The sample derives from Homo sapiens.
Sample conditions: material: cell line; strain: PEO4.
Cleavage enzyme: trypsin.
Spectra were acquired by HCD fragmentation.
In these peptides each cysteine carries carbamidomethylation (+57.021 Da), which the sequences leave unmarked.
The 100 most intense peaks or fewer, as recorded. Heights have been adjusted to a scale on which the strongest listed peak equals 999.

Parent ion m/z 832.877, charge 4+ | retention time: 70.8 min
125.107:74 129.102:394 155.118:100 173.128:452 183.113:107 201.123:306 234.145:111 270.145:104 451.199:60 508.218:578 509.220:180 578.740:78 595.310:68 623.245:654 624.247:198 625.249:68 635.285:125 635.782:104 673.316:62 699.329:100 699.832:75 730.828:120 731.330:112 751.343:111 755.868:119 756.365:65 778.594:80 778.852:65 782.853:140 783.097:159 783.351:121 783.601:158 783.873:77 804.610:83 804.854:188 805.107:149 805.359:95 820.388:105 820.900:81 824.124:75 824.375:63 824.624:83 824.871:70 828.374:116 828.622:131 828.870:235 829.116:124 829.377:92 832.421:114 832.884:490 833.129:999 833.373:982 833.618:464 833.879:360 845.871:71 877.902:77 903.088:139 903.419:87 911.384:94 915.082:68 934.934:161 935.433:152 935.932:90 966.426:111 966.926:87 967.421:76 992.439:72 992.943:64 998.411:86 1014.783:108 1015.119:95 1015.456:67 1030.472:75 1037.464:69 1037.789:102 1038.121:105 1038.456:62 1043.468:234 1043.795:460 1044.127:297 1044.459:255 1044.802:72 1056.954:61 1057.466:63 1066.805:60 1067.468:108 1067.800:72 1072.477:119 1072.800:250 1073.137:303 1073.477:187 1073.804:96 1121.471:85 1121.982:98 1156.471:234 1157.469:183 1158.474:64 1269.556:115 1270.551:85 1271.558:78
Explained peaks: y2+ +SK = 234.15, y4+ +GC = 451.20, y5+ +G = 508.22, y6+ +N(+0.98) = 623.25, y7+ +K = 751.34, y8+ +C = 911.38, y9+ +S = 998.41, y11+ +GT = 1156.47, y11++ = 578.74, y12+ +I = 1269.56, y12++ = 635.29, y13++ +K = 699.33, y14++ +I = 755.87, y15++ +E = 820.39, y16++ +D = 877.90, y17++ +N = 934.93, y18++ +D = 992.44, y19++ +E = 1056.95, y20++ +E = 1121.47, y28+++ = 1043.47, y28++++ = 782.85, y29+++ +S = 1072.48, y29++++ = 804.61, b2+ +LS = 201.12, b12++ = 673.32, b13++ +D = 730.83, b17++ = 966.43, b18++ +K = 1030.47, y1-H2O+ = 129.10, b2-H2O+ = 183.11, b3-H2O+ = 270.15, b14-H2O++ = 778.85, a2+ = 173.13, p-H2O++++ = 828.37, p-NH3++++ = 828.62, y5+ iso1 = 509.22, y6+ iso1 = 624.25, y6+ iso2 = 625.25, y12++ iso1 = 635.78, y13++ iso1 = 699.83, b13++ iso1 = 731.33, y14++ iso1 = 756.37, y29++++ iso1 = 804.85, y29++++ iso2 = 805.11, y29++++ iso3 = 805.36, p-NH3++++ iso1 = 828.87, p-NH3++++ iso2 = 829.12, y17++ iso1 = 935.43, y17++ iso2 = 935.93, b17++ iso1 = 966.93, b17++ iso2 = 967.42, y18++ iso1 = 992.94, y28+++ iso1 = 1043.80, y28+++ iso2 = 1044.13, y28+++ iso3 = 1044.46, y20++ iso1 = 1121.98, y11+ iso1 = 1157.47, y11+ iso2 = 1158.47, y12+ iso1 = 1270.55, y12+ iso2 = 1271.56
Proposed peptide: LSSGNEENKKEEDNDEIKIGTSCKN(+0.98)GGCSK (confidence 99%)
Chemical formula: C131H218N40O57S2; Intensity explained: 57%; Neutral mass: 3327.479 Da; Residues whose order the peaks leave open: S3-K10, G20-T21, G27-C28, S29-K30